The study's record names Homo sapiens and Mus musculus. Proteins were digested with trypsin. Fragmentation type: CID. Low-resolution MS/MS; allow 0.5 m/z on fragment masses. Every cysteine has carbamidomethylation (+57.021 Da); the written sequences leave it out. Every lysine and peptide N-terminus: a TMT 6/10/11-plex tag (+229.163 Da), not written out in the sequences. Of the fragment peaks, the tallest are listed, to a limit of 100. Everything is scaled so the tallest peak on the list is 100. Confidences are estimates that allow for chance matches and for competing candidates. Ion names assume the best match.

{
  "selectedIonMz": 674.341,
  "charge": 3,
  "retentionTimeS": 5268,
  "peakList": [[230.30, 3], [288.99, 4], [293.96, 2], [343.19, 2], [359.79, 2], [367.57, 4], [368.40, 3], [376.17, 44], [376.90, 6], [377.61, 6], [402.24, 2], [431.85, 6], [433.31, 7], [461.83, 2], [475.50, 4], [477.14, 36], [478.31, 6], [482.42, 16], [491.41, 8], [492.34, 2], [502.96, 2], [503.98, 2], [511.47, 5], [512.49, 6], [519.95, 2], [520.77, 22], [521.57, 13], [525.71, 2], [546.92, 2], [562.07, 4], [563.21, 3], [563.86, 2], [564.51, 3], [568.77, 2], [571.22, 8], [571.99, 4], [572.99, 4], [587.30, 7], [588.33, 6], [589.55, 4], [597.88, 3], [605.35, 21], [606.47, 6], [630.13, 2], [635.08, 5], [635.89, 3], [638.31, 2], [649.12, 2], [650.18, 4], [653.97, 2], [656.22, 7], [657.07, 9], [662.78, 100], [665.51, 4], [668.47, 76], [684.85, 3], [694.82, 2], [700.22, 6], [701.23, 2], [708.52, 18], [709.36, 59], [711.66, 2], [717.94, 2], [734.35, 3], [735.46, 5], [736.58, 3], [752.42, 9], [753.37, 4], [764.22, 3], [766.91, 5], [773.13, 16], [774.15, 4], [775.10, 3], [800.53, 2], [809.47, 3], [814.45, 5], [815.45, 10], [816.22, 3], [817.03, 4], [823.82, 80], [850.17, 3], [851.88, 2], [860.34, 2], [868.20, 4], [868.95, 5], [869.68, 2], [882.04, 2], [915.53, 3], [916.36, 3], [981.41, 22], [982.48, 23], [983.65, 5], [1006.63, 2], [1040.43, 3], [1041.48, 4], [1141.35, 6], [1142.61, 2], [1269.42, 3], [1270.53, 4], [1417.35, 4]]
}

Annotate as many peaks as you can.
376.17 [y(1) +K], 477.14 [y(2) +T], 605.35 [y(3) +Q], 752.42 [y(4) +F], 1040.43 [y(6) +CQ], 520.77 [y(6)^2], 981.41 [b(7)], 571.22 [b(8)^2 +C], 1269.42 [b(9) +Q], 708.52 [b(10)^2 +F], 773.13 [b(11)^2 +Q], 823.82 [b(12)^2 +T], 587.30 [y(3)-H2O], 734.35 [y(4)-H2O], 482.42 [b(7)-H2O^2], 668.47 [precursor-H2O^3], 478.31 [y(2) iso1], 606.47 [y(3) iso1], 753.37 [y(4) iso1]

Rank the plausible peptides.
DYSDGTICQFQTK [high]

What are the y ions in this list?
y1, y2, y3, y4 and y6.

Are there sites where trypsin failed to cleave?
Count: 0.

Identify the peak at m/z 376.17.
At m/z 376.17: y(1), corresponding to the last residue (K), charge 1+.